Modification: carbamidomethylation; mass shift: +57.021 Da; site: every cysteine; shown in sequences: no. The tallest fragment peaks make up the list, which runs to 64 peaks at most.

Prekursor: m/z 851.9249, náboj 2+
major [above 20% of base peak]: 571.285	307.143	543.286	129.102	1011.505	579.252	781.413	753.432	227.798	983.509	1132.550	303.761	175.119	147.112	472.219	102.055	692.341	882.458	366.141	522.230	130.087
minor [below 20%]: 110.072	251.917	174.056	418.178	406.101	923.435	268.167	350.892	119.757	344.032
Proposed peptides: {"ERDAVPITEIGSQCK": "99%"}
Mods: only the fixed ones; Chemical formula: C70H119N21O26S; Observed mass: 1701.835 Da
Peaks accounted for:
571.29: b5
307.14: y2
543.29: a5
129.10: y1-18
1011.51: b9
579.25: y5
781.41: b7
983.51: a9
1132.55: y10
147.11: y1
472.22: b4
102.06: a1
692.34: y6
882.46: b8
522.23: y4
130.09: y1-17
418.18: y3-17

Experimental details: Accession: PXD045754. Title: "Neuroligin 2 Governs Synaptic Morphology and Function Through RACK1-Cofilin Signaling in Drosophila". Organism(s): Drosophila melanogaster. Conditions of this sample: extract: affinity pull-down. Digested with trypsin. The instrument in this experiment was Q Exactive; ions were fragmented by HCD.